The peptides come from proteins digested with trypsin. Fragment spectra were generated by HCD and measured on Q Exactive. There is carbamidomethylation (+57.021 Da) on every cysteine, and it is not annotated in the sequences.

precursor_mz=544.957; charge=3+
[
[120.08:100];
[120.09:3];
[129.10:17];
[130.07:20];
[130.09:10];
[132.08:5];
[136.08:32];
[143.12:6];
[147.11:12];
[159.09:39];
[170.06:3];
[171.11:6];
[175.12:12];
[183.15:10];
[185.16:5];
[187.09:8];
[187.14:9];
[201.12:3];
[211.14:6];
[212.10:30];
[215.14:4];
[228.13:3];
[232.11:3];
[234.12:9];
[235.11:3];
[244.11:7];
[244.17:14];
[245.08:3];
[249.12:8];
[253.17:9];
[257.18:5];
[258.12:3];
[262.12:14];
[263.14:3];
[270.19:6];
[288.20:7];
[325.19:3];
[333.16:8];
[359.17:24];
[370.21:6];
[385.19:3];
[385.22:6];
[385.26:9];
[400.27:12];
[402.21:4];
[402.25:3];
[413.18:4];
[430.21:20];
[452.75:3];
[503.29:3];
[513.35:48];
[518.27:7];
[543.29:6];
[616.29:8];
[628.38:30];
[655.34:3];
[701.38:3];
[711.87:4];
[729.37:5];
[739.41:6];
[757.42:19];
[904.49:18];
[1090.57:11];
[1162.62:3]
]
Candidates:
  LPNFAWFEDLRPK, tentative
  LPNFAWFEDIRPK, tentative
Peak identities under the best match: {"imm. F": 120.08, "y4": 513.35, "imm. W": 159.09, "int(PN)": 212.10, "y5": 628.38, "int(PNF)": 359.17, "int(PNFA)": 430.21, "y6": 757.42, "y7": 904.49, "y1-H2O": 129.10, "y2": 244.17, "int(NF)": 262.12, "y1": 147.11, "y3": 400.27, "y8": 1090.57, "y1-NH3": 130.09, "a2": 183.15, "int(NF-CO)": 234.12, "int(NFA)": 333.16, "int(PNFAW)": 616.29, "b2": 211.14, "y6-H2O(2+)": 370.21, "y6-H2O": 739.41, "b5": 543.29, "int(LR)": 270.19, "int(DLR)": 385.22, "b6": 729.37, "y4(2+)": 257.18, "y11(2+)": 711.87, "int(ED)": 245.08, "b3": 325.19, "y7(2+)": 452.75, "int(AW)": 258.12, "a6": 701.38}